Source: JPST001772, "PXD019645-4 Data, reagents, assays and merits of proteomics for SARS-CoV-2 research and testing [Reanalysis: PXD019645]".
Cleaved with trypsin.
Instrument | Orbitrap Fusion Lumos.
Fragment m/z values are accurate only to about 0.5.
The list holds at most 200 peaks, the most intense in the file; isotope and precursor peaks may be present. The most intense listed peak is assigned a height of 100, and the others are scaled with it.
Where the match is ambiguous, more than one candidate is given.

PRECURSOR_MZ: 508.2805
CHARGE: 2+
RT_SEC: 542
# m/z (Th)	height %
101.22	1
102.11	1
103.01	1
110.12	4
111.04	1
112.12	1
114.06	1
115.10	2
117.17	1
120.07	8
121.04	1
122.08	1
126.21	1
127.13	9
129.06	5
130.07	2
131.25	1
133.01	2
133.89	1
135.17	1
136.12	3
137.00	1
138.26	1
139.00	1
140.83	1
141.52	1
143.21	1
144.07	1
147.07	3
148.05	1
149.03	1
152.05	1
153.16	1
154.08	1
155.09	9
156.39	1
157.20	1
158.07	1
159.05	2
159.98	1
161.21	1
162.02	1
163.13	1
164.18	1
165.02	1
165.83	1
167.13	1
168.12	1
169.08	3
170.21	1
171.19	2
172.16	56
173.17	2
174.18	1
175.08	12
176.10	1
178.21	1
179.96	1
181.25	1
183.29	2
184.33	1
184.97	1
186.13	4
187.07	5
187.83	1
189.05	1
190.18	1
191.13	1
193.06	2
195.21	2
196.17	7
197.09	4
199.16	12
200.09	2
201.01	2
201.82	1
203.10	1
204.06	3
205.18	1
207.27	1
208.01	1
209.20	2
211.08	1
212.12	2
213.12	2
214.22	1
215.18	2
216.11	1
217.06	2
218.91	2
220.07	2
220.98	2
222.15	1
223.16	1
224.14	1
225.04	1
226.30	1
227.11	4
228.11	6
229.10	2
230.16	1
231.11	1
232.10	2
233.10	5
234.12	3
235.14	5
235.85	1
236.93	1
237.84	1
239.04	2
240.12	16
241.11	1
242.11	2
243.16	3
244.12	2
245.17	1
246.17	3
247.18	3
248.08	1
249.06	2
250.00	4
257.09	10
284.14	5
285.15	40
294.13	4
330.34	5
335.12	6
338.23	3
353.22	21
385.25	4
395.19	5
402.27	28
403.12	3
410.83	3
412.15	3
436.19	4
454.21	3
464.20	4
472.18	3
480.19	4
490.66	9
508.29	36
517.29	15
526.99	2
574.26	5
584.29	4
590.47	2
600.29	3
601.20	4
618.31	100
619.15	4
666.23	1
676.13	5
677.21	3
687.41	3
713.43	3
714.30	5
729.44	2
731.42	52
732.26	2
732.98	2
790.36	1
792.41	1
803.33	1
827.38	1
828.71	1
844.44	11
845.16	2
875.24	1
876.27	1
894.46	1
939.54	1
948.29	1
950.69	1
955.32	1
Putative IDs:
1. GNLITDLNR, 0.99
PTMs: none
Cleavages seen: 6 of 8
What each peak is:
mz,ion
155.09,b2-NH3+
172.16,b2+
175.08,y1+
257.09,a3+
285.15,b3+
385.25,y3-NH3+
402.27,y3+
403.12,y3+ 13C
517.29,y4+
600.29,y5-H2O+
618.31,y5+
619.15,y5+ 13C
713.43,y6-H2O+
731.42,y6+
732.26,y6+ 13C
844.44,y7+